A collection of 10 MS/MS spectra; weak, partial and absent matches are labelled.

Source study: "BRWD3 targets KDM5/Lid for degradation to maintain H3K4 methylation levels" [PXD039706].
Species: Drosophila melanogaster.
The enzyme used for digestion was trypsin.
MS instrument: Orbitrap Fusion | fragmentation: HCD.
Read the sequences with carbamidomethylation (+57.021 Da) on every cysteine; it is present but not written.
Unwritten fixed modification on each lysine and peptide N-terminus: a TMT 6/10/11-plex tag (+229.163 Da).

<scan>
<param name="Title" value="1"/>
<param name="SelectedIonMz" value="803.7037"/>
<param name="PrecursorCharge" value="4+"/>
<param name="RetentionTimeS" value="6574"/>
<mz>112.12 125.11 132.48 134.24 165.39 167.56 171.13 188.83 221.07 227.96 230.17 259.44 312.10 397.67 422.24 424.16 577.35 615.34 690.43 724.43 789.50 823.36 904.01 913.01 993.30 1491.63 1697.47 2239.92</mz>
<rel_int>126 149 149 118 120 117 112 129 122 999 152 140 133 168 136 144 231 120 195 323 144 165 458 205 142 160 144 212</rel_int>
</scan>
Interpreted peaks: 230.17 tag ion | 577.35 y3 | 690.43 y4 | 724.43 b12²⁺ | 789.50 y5 | 904.01 b15-NH3²⁺
Likeliest peptide: TIAAVLHLGNVEFQTIEDELVISNK (confidence 0.60)

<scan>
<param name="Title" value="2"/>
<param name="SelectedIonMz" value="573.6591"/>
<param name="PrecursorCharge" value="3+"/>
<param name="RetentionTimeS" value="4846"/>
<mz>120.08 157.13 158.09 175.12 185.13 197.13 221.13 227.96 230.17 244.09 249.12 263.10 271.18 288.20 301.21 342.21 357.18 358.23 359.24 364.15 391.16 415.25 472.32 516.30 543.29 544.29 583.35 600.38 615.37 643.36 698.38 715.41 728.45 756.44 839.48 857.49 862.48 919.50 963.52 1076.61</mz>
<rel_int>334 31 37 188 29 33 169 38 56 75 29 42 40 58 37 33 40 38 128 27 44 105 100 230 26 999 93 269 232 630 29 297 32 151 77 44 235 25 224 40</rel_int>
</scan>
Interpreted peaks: 120.08 imm F | 157.13 int(LA-CO) | 158.09 y1-NH3 | 175.12 y1 | 185.13 int(LA) | 221.13 int(TF-CO) | 230.17 tag ion | 244.09 int(DQ) | 249.12 int(TF) | 263.10 int(FD) | 271.18 y2-NH3 | 288.20 y2 | 301.21 b1 | 342.21 y3-NH3 | 357.18 int(DQL) | 358.23 b2 | 359.24 y3 | 364.15 int(TFD) | 391.16 int(FDQ) | 415.25 b3 | 472.32 y4 | 516.30 a4 | 544.29 b4 | 583.35 y5-NH3 | 600.38 y5 | 615.37 a5 | 643.36 b5 | 698.38 y6-NH3 | 715.41 y6 | 728.45 a6 | 756.44 b6 | 839.48 b7-H2O | 857.49 b7 | 862.48 y7 | 963.52 y8 | 1076.61 y9
Likeliest peptide: AGGEVLTFDQLALR (confidence 0.99)
PTMs: only the fixed ones | Monoisotopic mass: 1717.9566 Da

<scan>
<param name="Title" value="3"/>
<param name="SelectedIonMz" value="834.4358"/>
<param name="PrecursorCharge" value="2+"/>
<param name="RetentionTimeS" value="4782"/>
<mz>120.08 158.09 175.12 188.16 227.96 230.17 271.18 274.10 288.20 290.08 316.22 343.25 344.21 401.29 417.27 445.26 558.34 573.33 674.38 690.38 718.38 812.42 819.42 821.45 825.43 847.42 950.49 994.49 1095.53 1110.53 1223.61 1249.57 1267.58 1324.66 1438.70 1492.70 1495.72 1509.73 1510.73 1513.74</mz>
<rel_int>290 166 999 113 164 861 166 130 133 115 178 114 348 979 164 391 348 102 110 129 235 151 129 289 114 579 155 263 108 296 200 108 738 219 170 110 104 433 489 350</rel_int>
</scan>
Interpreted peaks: 120.08 imm F | 158.09 y1-NH3 | 175.12 y1 | 230.17 tag ion | 271.18 y2-NH3 | 274.10 int(TGD) | 288.20 y2 | 290.08 int(CE) | 316.22 a1 | 344.21 b1 | 401.29 y3 | 417.27 a2 | 445.26 b2 | 558.34 b3 | 573.33 y5 | 674.38 y6 | 690.38 a4 | 718.38 b4 | 819.42 a5 | 821.45 y7 | 825.43 parent-H2O²⁺ | 847.42 b5 | 950.49 y8 | 994.49 b6 | 1095.53 b7 | 1110.53 y9 | 1223.61 y10 | 1249.57 b9-H2O | 1267.58 b9 | 1324.66 y11
Likeliest peptide: NTLCEFTGDILR (confidence 0.99)
PTMs: only the fixed ones | Monoisotopic mass: 1666.8551 Da

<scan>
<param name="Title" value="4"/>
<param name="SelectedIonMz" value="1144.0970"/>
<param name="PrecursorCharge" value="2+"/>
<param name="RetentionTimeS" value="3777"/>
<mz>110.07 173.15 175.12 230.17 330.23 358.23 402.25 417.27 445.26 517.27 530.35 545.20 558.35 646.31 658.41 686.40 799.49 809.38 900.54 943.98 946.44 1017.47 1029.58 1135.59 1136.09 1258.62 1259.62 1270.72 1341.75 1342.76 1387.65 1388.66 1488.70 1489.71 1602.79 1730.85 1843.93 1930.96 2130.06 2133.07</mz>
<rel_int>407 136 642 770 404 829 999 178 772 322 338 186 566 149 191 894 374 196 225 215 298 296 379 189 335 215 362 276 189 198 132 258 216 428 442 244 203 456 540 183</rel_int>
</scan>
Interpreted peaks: 110.07 imm H | 175.12 y1 | 230.17 tag ion | 330.23 a1 | 358.23 b1 | 402.25 y3 | 417.27 a2 | 445.26 b2 | 517.27 y4 | 530.35 a3 | 545.20 int(HYED) | 558.35 b3 | 646.31 y5 | 658.41 a4 | 686.40 b4 | 799.49 b5 | 809.38 y6 | 900.54 b6 | 946.44 y7 | 1017.47 y8 | 1029.58 b7 | 1135.59 parent-NH3²⁺ | 1136.09 parent-NH3²⁺ 13C | 1258.62 y10 | 1270.72 b9 | 1341.75 b10 | 1342.76 b10 13C | 1387.65 y11 | 1488.70 y12
Likeliest peptide: QSLQLTELQAHYEDVQR (confidence 0.99)
PTMs: only the fixed ones | Monoisotopic mass: 2286.1807 Da

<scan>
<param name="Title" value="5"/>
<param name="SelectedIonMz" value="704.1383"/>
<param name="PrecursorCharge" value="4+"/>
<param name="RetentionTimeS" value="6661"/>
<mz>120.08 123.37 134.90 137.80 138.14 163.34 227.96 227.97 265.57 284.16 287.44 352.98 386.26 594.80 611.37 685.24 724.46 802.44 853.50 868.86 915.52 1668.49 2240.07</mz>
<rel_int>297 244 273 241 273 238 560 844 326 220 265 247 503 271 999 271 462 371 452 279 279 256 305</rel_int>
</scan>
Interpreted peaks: 120.08 imm F | 386.26 b2 | 611.37 b4 | 724.46 b5 | 802.44 y7 | 853.50 b6 | 915.52 y8
Likeliest peptide: GVPQIEVTFDIDANGILNVTALER (confidence 0.90)
PTMs: only the fixed ones | Monoisotopic mass: 2812.5174 Da

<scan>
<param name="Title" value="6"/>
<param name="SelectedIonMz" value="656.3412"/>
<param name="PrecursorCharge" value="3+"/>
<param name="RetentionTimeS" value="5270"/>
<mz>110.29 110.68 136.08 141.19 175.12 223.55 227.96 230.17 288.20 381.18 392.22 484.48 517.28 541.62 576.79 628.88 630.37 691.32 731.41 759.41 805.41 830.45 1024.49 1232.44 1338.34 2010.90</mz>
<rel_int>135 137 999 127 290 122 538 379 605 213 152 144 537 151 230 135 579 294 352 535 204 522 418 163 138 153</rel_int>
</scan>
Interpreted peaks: 136.08 imm Y | 175.12 y1 | 230.17 tag ion | 288.20 y2 | 517.28 b3 | 630.37 b4 | 691.32 y5 | 731.41 a5 | 759.41 b5 | 830.45 b6 | 1024.49 y8
Likeliest peptide: ESALEAIGYICQDIR (confidence 0.99)
PTMs: only the fixed ones | Monoisotopic mass: 1966.0033 Da

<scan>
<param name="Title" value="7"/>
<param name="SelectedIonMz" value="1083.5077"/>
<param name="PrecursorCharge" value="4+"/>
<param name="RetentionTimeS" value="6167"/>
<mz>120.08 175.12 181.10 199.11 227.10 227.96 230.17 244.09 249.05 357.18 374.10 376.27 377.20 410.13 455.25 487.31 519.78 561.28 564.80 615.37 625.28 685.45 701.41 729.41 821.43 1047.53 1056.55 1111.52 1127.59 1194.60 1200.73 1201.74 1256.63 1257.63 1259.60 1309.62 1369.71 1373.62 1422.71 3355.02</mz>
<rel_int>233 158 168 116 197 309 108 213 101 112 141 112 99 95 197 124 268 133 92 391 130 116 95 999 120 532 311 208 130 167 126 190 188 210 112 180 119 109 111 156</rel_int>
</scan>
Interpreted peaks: 120.08 imm F | 175.12 y1 | 181.10 int(PT-H2O) | 199.11 int(PT) | 227.10 int(PE) | 230.17 tag ion | 244.09 int(QD) | 357.18 int(LQD) | 377.20 y3 | 487.31 b3 | 561.28 y5-CH4SO | 615.37 b4 | 625.28 y5 | 701.41 a5 | 729.41 b5 | 821.43 y7-CH4SO | 1047.53 y9-CH4SO | 1056.55 b8 | 1111.52 y9 | 1127.59 b9 | 1194.60 y10-CH4SO | 1256.63 b10 | 1257.63 b10 13C | 1309.62 y11-CH4SO | 1369.71 b11 | 1373.62 y11 | 1422.71 y12-CH4SO
Likeliest peptide: SLGQNPTEAELQDM[Oxidation]INEVDADGNGTIDFPEFLTM[Oxidation]MAR (confidence 0.85); SLGQNPTEAELQDM[Oxidation]INEVDADGNGTIDFPEFLTMM[Oxidation]AR (confidence 0.05)
Too few site-determining ions to place the modification firmly.
PTMs: oxidation on M14 and oxidation on M34 | Monoisotopic mass: 4329.9919 Da

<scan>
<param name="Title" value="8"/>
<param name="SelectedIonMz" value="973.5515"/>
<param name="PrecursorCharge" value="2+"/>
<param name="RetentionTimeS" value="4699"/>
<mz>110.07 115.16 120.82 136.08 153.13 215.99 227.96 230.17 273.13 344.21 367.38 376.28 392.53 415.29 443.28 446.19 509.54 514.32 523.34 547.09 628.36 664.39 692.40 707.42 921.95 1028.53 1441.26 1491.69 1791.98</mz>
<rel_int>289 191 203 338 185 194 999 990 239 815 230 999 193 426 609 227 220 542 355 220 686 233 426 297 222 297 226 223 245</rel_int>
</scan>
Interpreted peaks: 230.17 tag ion | 344.21 b1 | 376.28 y1 | 415.29 a2 | 443.28 b2 | 514.32 b3 | 628.36 b4 | 692.40 y4 | 1028.53 b8
Likeliest peptide: NVANPTAMLLCGVK (confidence 0.99)
PTMs: only the fixed ones | Monoisotopic mass: 1945.0895 Da

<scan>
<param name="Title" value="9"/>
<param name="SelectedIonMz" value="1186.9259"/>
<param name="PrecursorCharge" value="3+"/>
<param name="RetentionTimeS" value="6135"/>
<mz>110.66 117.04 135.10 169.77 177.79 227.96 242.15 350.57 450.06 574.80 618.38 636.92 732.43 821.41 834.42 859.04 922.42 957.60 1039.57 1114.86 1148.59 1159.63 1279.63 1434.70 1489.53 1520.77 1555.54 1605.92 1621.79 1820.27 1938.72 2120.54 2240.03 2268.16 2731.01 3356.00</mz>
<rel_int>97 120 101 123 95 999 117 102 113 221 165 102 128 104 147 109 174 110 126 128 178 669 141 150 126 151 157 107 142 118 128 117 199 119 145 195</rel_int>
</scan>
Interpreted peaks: 618.38 b3 | 732.43 b4 | 922.42 y9 | 1148.59 b8 | 1279.63 b9 | 1434.70 y14 | 1520.77 b11
Likeliest peptide: FLQNTNNSMLQFEAAWALTNIASGTSDQTR (confidence 0.60)

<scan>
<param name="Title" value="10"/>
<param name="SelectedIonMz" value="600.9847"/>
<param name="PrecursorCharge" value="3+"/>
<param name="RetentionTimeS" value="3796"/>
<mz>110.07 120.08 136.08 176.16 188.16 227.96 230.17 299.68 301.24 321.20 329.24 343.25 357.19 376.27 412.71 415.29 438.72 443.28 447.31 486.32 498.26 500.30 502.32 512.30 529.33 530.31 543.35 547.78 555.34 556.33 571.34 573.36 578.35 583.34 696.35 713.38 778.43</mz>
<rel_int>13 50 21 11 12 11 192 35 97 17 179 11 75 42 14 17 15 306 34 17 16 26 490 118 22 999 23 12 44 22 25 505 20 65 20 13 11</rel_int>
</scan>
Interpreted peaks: 120.08 imm F | 136.08 imm Y | 230.17 tag ion | 299.68 b3²⁺ | 357.19 b4²⁺ | 376.27 y1 | 438.72 b5²⁺ | 447.31 y2 | 547.78 b7²⁺ | 578.35 y3 | 696.35 b4-NH3 | 713.38 b4 | 778.43 y5
Likeliest peptide: RPDDYFAEMAK (confidence 0.90)
PTMs: only the fixed ones | Monoisotopic mass: 1799.9282 Da